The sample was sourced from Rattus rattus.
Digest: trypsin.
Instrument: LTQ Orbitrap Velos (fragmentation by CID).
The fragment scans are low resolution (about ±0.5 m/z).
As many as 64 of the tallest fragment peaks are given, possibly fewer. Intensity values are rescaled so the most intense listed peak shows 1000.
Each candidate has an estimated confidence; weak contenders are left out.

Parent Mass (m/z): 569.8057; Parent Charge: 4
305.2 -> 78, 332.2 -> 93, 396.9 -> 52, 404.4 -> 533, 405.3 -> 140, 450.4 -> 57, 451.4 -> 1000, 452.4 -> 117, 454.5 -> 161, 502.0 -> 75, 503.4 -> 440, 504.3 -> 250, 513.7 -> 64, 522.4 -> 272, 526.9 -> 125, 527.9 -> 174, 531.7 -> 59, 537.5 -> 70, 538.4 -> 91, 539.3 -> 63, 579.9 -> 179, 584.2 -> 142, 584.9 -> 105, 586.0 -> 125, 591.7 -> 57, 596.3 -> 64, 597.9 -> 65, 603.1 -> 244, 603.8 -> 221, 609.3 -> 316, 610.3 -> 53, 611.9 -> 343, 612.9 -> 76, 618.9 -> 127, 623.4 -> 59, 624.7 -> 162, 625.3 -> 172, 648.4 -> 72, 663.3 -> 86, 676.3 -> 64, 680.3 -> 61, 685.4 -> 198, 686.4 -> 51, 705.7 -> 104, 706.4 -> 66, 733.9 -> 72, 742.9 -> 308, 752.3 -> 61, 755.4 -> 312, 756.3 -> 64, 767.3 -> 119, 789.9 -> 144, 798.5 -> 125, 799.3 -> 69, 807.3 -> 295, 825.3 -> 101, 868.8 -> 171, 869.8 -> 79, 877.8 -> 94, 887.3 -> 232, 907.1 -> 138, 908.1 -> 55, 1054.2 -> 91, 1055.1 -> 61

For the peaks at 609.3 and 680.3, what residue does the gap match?
The distance between the peaks is 71.0, which fits the residue mass of alanine (A), 71.0.

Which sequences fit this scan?
(itraq8)-VVC(cam)EDFLQDVSASAK(itraq8)
Conf.: near certain, 99%

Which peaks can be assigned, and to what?
451.4 y1 | 404.4 b1 | 503.4 b2 | 611.9 y9^2 | 609.3 y3 | 755.4 b10^2 | 742.9 y11^2 | 807.3 y12^2 | 522.4 y2 | 887.3 y13^2 | 685.4 y10^2 | 789.9 b11-H2O^2 | 584.2 b7^2 | 405.3 b1 isotope | 767.3 y5 | 452.4 y1 isotope | 877.8 b13^2 | 305.2 y3^2 | 648.4 b8^2 | 680.3 y4 | 610.3 y3 isotope

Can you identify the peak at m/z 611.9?
m/z 611.9, ion y9^2, the last 9 residues (LQDVSASAK), charge 2+.